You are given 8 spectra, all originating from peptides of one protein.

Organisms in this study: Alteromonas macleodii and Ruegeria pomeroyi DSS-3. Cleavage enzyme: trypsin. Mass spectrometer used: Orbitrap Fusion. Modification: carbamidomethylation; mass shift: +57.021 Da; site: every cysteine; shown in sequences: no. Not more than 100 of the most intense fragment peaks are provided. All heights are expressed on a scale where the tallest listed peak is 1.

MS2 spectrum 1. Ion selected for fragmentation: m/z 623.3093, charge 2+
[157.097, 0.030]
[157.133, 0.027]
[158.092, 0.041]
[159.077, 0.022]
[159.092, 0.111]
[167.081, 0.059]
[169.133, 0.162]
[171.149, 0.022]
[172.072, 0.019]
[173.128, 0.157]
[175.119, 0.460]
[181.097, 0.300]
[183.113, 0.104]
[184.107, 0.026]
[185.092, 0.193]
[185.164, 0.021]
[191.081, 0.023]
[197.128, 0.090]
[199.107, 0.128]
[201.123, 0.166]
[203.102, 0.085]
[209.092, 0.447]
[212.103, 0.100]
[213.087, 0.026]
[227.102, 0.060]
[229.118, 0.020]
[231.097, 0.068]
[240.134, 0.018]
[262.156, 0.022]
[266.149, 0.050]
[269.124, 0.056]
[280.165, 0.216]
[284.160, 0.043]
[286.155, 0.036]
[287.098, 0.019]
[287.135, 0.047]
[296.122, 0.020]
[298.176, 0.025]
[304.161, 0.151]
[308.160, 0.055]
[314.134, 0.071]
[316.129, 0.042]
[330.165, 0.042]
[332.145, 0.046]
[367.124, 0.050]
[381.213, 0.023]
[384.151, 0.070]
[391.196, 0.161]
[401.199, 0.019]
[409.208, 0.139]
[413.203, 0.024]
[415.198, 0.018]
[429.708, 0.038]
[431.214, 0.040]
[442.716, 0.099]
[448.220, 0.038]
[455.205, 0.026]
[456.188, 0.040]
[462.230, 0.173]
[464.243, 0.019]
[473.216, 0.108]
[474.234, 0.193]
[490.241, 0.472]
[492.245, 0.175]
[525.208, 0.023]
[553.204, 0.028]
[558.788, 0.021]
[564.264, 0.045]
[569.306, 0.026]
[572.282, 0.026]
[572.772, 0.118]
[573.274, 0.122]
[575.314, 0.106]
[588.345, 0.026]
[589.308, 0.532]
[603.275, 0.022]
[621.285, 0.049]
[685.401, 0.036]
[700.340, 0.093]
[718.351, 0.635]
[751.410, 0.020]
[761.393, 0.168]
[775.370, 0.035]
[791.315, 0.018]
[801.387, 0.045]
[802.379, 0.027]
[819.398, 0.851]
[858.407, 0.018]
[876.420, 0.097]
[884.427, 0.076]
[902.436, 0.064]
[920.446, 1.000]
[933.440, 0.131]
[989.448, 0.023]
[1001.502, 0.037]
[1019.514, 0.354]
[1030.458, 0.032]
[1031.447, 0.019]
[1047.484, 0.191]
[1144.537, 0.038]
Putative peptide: EPVTTEVWER
Match probability: 99%
Alternatives: n/a
Labelled peaks: 920.446 y7; 819.398 y6; 718.351 y5; 589.308 y4; 490.241 y3; 175.119 y1; 209.092 b2-18; 1019.514 y8; 185.092 internal TT-18; 201.123 internal VT; 173.128 internal VT-28; 304.161 y2; 409.208 b4-18; 199.107 a2; 159.092 imm. W; 473.216 y3-17; 183.113 internal VT-18; 700.340 y5-18; 203.102 internal TT; 314.134 internal TTE-18; 231.097 internal TE; 902.436 y7-18; 227.102 b2; 308.160 b3-18; 287.135 y2-17; 332.145 internal TTE; 801.387 y6-18; 316.129 internal WE; 330.165 internal TEV; 158.092 y1-17; 431.214 internal VTTE; 1001.502 y8-18; 286.155 internal VW; 802.379 y6-17; 213.087 internal TE-18; 572.282 y4-17; 298.176 a3; 558.788 y9^2; 229.118 internal EV; 401.199 y6-18^2; 415.198 internal EVW
Probable co-eluting peptide: VPNGDWIATDR/2 at m/z 622.31, with 197.128 b2; 391.196 y3; 462.230 y4; 575.314 y5; 761.393 y6; 876.420 y7; 933.440 y8; 1047.484 y9; 1144.537 y10

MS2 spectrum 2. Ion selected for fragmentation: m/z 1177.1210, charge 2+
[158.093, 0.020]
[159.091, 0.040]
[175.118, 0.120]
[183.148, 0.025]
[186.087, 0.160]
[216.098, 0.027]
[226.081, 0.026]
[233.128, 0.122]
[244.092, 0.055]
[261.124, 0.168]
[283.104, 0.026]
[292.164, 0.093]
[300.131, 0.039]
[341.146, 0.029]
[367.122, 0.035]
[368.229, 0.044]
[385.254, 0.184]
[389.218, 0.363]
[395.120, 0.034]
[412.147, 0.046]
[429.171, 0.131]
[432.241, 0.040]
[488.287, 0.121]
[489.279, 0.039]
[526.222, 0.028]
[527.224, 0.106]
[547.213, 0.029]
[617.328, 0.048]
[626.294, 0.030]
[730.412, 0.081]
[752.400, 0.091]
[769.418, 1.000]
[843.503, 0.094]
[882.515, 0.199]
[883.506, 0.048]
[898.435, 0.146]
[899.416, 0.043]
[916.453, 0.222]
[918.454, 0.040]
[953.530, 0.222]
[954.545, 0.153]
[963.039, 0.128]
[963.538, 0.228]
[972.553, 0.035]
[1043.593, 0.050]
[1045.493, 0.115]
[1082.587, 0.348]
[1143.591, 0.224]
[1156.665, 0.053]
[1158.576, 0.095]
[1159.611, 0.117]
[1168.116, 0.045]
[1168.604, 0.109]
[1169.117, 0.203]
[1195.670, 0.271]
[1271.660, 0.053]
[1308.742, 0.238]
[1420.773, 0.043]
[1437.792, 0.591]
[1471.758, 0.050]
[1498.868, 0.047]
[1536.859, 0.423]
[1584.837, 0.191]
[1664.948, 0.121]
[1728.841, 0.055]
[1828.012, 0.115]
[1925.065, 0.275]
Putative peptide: ANNEPYKVELIEAIPGTEPIR
Match probability: 99%
Alternatives: n/a
Labelled peaks: 769.418 y7; 1437.792 y13; 1536.859 y14; 389.218 internal PYK; 1082.587 y10; 1925.065 y17; 1195.670 y11; 1308.742 y12; 963.538 y17^2 M+1; 916.453 b8; 953.530 y9; 882.515 y8; 1584.837 b14; 385.254 y3; 261.124 internal PY; 186.087 b2; 898.435 b8-18; 429.171 b4; 963.039 y17^2; 233.128 internal PY-28; 488.287 internal PYKV; 1664.948 y15; 175.118 y1; 1828.012 y16; 1045.493 b9; 1168.604 prec-17^2; 1158.576 b10; 292.164 internal YK; 752.400 y7-17; 730.412 internal PYKVEL; 244.092 internal NE; 1271.660 b11; 1471.758 b13; 617.328 internal PYKVE; 412.147 b4-17; 1168.116 prec-18^2; 368.229 y3-17; 899.416 b8-17; 1420.773 y13-17; 300.131 b3; 341.146 internal NEP; 526.222 b5; 216.098 internal NE-28; 283.104 b3-17; 226.081 internal NE-18; 158.093 a2
Probable co-eluting peptide: NPWEVFAETHPEGTVVEGEVK/2 at m/z 1177.57, with 527.224 b4; 626.294 b5; 1143.591 y11; 1728.841 y16

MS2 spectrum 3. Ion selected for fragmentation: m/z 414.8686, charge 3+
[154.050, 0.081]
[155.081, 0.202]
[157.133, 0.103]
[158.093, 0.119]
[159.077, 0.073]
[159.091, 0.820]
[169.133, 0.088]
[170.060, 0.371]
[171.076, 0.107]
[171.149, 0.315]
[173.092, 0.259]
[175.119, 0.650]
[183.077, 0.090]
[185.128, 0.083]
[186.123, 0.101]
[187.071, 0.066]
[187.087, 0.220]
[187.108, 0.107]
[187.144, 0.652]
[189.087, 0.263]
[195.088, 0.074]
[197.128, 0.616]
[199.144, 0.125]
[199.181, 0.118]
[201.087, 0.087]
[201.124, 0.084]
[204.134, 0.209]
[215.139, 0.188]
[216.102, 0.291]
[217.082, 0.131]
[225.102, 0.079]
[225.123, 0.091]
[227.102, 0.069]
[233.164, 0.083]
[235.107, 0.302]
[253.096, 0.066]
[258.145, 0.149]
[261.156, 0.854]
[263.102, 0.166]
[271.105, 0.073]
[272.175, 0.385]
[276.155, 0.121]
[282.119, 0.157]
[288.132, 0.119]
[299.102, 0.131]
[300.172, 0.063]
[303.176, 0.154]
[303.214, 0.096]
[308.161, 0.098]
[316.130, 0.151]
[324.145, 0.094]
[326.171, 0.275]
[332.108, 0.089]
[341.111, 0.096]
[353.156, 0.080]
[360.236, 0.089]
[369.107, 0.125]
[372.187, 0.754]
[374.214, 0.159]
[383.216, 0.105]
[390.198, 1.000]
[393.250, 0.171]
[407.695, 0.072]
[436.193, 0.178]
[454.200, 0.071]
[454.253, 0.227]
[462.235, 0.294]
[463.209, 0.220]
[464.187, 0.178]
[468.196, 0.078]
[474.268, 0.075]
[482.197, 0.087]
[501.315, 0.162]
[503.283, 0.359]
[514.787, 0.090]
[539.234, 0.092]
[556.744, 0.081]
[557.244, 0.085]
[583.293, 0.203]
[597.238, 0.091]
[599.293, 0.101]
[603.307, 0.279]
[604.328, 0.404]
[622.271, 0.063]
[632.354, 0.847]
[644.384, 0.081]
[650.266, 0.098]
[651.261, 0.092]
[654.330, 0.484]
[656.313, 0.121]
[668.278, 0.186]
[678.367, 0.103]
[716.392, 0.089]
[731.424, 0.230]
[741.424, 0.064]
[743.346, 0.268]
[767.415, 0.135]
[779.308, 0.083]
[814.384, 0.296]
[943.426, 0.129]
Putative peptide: LWEASGHWEK
Match probability: 98%
Alternatives: n/a
Labelled peaks: 159.091 imm. W; 272.175 a2; 814.384 y7; 462.235 y3; 743.346 y6; 463.209 y8-18^2; 258.145 y2-18; 943.426 y8; 656.313 y5; 276.155 y2; 599.293 y4; 557.244 y9-17^2 M+1; 556.744 y9-17^2; 407.695 y7^2; 300.172 b2

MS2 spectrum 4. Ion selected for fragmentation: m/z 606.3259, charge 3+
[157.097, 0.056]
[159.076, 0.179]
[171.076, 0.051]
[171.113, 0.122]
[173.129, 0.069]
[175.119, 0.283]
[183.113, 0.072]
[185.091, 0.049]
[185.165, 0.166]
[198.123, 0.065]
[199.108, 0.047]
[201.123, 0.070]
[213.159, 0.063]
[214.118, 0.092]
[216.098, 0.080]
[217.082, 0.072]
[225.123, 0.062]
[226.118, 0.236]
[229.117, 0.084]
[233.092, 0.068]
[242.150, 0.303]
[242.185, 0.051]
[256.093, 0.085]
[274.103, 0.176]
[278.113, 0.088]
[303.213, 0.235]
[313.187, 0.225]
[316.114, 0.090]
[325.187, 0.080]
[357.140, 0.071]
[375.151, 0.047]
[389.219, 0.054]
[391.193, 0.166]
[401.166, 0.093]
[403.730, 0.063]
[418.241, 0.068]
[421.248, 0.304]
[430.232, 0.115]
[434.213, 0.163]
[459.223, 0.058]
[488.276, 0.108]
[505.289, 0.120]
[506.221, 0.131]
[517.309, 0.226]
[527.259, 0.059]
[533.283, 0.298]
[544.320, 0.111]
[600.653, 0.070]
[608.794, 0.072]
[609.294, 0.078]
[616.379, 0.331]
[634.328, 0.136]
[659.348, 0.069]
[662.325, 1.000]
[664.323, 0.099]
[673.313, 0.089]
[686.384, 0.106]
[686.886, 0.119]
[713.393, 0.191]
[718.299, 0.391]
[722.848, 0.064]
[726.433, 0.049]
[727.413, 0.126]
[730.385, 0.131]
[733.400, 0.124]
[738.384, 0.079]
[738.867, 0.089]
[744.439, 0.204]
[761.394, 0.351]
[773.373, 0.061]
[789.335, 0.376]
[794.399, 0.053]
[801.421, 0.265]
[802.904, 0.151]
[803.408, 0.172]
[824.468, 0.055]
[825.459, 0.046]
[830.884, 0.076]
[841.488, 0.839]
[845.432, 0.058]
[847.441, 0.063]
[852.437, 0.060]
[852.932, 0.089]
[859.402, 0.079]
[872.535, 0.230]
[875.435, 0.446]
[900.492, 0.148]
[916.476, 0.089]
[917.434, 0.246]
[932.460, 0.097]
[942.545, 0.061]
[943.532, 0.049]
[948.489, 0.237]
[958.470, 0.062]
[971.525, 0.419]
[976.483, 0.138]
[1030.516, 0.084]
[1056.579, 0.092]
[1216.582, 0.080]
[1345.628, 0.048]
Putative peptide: RGGYVEVNTPQVVDRK
Match probability: 99%
Alternatives: n/a
Labelled peaks: 662.325 b6; 841.488 y7; 875.435 b8; 761.394 b7; 616.379 y5; 421.248 y7^2; 533.283 b5; 948.489 a9; 303.213 y2; 517.309 y4; 744.439 y6; 434.213 b4; 976.483 b9; 634.328 a6; 727.413 y6-17; 733.400 a7; 505.289 a5; 1056.579 y9; 278.113 internal GGY; 325.187 internal PQV; 600.653 prec-17^3; 418.241 y3; 847.441 a8; 958.470 b9-18; 942.545 y8; 824.468 y7-17
Probable co-eluting peptide: TGDTVEGEIKAPDDSER/3 at m/z 606.95, with 159.076 b2; 175.119 y1; 274.103 b3; 375.151 b4; 391.193 y3; 506.221 y4; 718.299 y6; 789.335 y7; 917.434 y8; 1030.516 y9; 1216.582 y11; 1345.628 y12

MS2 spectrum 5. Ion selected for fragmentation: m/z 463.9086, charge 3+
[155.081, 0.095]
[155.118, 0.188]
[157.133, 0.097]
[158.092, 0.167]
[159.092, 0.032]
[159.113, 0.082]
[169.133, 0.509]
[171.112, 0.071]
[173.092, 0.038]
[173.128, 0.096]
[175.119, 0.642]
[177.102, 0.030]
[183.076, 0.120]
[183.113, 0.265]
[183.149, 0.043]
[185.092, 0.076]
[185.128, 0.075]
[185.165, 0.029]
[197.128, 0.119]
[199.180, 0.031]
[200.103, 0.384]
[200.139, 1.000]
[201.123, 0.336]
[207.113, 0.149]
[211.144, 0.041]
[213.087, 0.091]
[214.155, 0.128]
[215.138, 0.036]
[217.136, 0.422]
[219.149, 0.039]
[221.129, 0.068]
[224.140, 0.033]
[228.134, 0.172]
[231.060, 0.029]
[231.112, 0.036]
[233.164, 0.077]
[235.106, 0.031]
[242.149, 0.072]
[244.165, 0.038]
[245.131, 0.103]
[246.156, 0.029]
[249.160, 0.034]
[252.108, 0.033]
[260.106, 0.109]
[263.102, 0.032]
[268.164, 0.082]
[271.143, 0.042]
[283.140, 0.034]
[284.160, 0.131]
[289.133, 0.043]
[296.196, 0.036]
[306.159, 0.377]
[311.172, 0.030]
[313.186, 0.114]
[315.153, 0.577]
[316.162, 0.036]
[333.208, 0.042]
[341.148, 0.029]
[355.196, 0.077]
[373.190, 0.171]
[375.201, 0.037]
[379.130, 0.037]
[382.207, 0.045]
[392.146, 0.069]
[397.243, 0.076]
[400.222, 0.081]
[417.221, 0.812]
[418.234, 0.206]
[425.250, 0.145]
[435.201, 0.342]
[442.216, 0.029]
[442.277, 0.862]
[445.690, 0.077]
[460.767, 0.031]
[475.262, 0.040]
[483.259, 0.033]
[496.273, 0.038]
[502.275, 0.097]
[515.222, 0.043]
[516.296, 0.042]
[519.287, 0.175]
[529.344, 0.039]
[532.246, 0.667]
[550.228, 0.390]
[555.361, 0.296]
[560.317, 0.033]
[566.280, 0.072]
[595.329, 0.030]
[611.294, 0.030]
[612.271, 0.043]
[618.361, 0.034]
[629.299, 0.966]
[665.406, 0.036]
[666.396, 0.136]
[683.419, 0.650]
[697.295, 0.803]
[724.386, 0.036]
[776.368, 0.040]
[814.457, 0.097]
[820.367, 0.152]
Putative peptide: AQISLTFPDGNAR
Match probability: 99%
Alternatives: n/a
Labelled peaks: 629.299 y6; 417.221 y4; 532.246 y5; 175.119 y1; 315.153 y6^2; 200.103 b2; 158.092 y1-17; 183.076 b2-17; 313.186 b3; 400.222 b4; 382.207 b4-18; 515.222 y5-17; 612.271 y6-17; 776.368 y7; 496.273 b5-17; 611.294 y6-18; 246.156 y2
Probable co-eluting peptide: NLFDEMR/2 at m/z 462.72, with 228.134 b2; 306.159 y2; 375.201 b3; 435.201 y3; 550.228 y4; 697.295 y5

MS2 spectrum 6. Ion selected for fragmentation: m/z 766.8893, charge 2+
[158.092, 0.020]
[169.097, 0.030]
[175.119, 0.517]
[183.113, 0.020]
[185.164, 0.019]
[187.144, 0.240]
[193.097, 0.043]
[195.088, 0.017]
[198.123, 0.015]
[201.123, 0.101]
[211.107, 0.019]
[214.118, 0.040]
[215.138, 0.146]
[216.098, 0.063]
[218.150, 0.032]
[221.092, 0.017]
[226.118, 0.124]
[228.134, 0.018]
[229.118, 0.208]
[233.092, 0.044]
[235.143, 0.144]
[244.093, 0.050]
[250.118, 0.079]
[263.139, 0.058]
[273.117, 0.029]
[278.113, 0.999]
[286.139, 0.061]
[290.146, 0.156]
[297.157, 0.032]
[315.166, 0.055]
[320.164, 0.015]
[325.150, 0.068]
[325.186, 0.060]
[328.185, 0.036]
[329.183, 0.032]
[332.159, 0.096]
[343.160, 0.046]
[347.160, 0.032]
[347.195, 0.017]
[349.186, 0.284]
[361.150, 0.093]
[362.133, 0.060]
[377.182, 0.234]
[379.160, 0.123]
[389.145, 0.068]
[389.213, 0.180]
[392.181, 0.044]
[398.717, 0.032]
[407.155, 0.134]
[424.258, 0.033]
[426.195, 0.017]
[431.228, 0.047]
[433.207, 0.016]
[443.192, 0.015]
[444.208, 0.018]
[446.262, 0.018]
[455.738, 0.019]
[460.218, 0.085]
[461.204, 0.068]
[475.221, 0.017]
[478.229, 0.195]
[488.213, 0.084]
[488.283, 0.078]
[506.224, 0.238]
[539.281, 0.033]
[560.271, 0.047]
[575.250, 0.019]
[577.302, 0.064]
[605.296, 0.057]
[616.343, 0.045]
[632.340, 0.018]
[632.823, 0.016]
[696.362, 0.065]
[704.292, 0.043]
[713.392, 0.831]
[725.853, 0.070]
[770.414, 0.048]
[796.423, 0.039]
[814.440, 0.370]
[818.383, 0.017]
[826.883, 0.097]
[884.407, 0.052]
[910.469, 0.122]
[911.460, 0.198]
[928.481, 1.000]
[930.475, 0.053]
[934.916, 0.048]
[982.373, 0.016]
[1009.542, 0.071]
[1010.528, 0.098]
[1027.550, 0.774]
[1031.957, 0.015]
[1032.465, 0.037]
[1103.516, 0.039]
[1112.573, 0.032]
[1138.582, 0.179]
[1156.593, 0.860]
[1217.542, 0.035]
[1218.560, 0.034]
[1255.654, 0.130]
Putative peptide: GGYVEVNTPQVVDR
Match probability: 99%
Alternatives: n/a
Labelled peaks: 928.481 y8; 278.113 b3; 1156.593 y10; 713.392 y6; 1027.550 y9; 175.119 y1; 814.440 y7; 349.186 a4; 506.224 b5; 377.182 b4; 229.118 internal VE; 911.460 y8-17; 478.229 a5; 389.213 y3; 1138.582 y10-18; 290.146 y2; 235.143 internal YV-28; 1255.654 y11; 226.118 internal PQ; 910.469 y8-18; 201.123 internal VE-28; 1010.528 y9-17; 488.213 b5-18; 250.118 a3; 488.283 y4; 1009.542 y9-18; 325.150 internal EVN-18; 696.362 y6-17; 216.098 internal NT; 325.186 internal PQV; 263.139 internal YV; 605.296 b6; 315.166 internal VNT; 343.160 internal EVN; 616.343 y5; 392.181 internal YVE; 193.097 internal GY-28; 214.118 internal VN; 796.423 y7-18; 328.185 internal VEV; 424.258 internal PQVV; 539.281 internal PQVVD; 297.157 internal VNT-18; 398.717 y7-18^2; 273.117 y2-17; 158.092 y1-17; 211.107 internal VE-18; 455.738 y8-18^2; 228.134 internal QV; 444.208 internal EVNT; 221.092 internal GY; 198.123 internal PQ-28

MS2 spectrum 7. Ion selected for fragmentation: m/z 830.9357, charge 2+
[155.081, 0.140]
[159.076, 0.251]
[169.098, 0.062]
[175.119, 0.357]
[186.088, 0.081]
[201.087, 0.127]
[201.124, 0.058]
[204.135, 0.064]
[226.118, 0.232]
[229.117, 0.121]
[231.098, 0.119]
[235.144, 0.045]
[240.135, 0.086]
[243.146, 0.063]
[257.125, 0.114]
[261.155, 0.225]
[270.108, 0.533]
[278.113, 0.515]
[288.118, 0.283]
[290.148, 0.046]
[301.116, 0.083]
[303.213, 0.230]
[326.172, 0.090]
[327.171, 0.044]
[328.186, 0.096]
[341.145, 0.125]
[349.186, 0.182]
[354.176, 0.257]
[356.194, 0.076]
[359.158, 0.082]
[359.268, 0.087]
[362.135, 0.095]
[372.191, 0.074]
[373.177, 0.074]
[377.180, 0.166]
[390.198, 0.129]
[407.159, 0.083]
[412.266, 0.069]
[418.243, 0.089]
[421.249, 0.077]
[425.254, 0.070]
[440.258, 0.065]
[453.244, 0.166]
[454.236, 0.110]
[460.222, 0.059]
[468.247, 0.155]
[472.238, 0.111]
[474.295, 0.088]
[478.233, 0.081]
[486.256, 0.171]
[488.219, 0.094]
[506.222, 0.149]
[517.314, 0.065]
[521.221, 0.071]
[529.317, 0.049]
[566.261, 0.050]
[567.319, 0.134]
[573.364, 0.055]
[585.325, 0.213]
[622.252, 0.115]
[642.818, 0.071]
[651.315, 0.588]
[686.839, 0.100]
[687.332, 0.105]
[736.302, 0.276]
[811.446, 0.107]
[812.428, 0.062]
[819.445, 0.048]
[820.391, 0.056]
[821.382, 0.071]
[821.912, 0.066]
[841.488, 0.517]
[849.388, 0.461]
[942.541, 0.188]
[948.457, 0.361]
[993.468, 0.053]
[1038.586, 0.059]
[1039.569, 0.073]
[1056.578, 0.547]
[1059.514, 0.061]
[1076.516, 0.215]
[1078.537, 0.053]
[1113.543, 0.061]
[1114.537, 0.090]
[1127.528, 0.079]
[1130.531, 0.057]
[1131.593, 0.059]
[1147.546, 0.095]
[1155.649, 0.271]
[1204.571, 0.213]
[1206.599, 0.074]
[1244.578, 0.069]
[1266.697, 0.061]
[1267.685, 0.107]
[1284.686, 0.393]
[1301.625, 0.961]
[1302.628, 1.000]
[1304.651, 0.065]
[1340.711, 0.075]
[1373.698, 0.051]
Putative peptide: GGYVEVNTPQVVDRK
Match probability: 99%
Alternatives: n/a
Labelled peaks: 1056.578 y9; 841.488 y7; 278.113 b3; 1284.686 y11; 1155.649 y10; 303.213 y2; 942.541 y8; 349.186 a4; 377.180 b4; 506.222 b5; 328.186 internal VEV; 488.219 b5-18; 418.243 y3; 1127.528 b11-17; 421.249 y7^2; 517.314 y4; 1266.697 y11-18; 820.391 b8
Probable co-eluting peptide: GTEAPGAQVLNTCADR/2 at m/z 830.39, with 159.076 b2; 175.119 y1; 288.118 b3; 290.148 y2; 359.158 b4; 736.302 y6; 849.388 y7; 948.457 y8; 1076.516 y9; 1147.546 y10; 1204.571 y11; 1301.625 y12

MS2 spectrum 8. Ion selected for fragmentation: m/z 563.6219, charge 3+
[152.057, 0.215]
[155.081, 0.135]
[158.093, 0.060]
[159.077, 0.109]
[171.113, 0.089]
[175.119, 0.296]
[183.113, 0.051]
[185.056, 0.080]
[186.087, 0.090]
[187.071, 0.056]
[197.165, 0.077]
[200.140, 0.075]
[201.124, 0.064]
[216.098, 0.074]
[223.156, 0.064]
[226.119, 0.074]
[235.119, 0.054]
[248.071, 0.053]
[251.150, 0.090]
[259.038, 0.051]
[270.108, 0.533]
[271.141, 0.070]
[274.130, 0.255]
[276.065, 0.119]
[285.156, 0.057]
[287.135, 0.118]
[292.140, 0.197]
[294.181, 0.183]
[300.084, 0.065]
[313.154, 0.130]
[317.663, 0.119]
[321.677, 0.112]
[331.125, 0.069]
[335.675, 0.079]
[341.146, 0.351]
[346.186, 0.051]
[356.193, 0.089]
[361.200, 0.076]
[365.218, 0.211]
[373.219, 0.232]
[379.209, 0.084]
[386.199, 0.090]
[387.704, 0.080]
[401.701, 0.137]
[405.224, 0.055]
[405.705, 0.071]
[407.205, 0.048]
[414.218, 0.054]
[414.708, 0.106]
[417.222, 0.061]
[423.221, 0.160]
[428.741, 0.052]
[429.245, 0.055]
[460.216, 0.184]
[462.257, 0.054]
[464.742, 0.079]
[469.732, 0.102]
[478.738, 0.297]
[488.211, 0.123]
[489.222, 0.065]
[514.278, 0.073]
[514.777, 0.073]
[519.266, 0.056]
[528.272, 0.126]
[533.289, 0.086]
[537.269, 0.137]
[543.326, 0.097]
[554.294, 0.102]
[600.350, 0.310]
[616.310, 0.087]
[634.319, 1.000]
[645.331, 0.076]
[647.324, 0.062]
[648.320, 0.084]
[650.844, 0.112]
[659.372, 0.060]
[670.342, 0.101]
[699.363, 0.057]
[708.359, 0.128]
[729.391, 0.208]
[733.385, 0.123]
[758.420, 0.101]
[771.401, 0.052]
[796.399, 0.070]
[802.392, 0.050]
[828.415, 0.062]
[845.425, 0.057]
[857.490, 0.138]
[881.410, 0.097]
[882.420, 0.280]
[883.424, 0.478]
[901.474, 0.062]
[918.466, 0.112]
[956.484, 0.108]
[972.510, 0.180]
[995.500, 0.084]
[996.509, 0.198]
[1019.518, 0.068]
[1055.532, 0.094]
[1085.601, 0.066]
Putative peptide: GPHLQHTGQVPGDAFK
Match probability: 99%
Alternatives: n/a
Labelled peaks: 634.319 y6; 270.108 internal PGD; 341.146 internal PGDA; 478.738 b9^2; 274.130 b3-18; 365.218 y3; 292.140 b3; 294.181 y2; 537.269 y5; 155.081 b2; 528.272 b10^2; 733.385 y7; 488.211 internal PGDAF; 317.663 y6^2; 287.135 internal TGQ; 918.466 y9; 414.708 b8^2; 469.732 b9-18^2; 670.342 b6; 1055.532 b10; 386.199 b7^2; 616.310 y6-18; 533.289 b5; 379.209 internal HLQ; 335.675 b6^2; 405.705 b8-18^2; 1019.518 y10; 828.415 b8; 699.363 y13^2; 285.156 internal GQV; 405.224 b4; 183.113 y3^2

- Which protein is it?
  Threonine--tRNA ligase (thrS, Q5LTX8, Ruegeria pomeroyi).

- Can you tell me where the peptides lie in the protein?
  AQISLTFPDGNAR (2-14), EPVTTEVWER (135-144), ANNEPYKVELIEAIPGTEPIR (153-173), GPHLQHTGQVPGDAFK (186-201), RGGYVEVNTPQVVDRK (291-306), GGYVEVNTPQVVDR (292-305), GGYVEVNTPQVVDRK (292-306), LWEASGHWEK (307-316).

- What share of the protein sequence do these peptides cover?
  Residues covered: 86; residues in the protein: 648; coverage: 13%.